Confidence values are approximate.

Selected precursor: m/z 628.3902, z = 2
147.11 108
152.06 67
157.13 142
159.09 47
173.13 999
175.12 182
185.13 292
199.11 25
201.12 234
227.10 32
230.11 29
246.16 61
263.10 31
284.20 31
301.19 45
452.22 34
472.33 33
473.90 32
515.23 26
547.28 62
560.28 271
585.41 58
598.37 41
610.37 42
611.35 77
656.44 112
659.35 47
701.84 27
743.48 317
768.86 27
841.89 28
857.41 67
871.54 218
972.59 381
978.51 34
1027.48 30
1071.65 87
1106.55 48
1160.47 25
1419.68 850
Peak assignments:
  175.12 y1 +R
  246.16 y2 +A
  472.33 y4 +LL
  585.41 y5 +I
  656.44 y6 +A
  743.48 y7 +S
  871.54 y8 +Q
  972.59 y9 +T
  1071.65 y10 +V
  185.13 b2 +LA
  284.20 b3 +V
  157.13 a2
Putative IDs:
1. LAVTQSAILLAR [99%]
Modifications: none | Formula: C56H102N16O16 | Monoisotopic mass: 1254.7660 Da | Mass error: -0.1 ppm | Share of listed intensity explained: 36% | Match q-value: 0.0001 | Source protein: RNA cytidine acetyltransferase (nath-10, O01757) | Residues: 865-876 | Precursor neutral mass: 1254.766 Da

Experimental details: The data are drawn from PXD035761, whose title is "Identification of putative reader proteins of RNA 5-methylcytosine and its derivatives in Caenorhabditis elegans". Source organism: Caenorhabditis elegans. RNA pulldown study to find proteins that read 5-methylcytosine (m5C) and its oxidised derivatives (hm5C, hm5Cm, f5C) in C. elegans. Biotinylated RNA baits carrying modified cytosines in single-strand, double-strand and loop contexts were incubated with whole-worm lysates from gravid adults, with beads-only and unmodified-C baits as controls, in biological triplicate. Whole-worm lysate pulldown with biotinylated modified RNA baits; TCEP reduction, iodoacetamide alkylation, Lys-C/trypsin digestion, C18 desalting; nano RP-LC (50 cm EASY-Spray C18, 4 h gradient) on Q Exactive, DDA top-15 HCD; MaxQuant, iBAQ. Sample details: material: whole worm lysate, RNA bait pulldown; time: gravid adult; medium: NGM plates with E. coli HB101. Proteins were proteolysed with trypsin. Source instrument: Q Exactive. Fragments with a clear isotope pattern were recalculated as singly charged ions.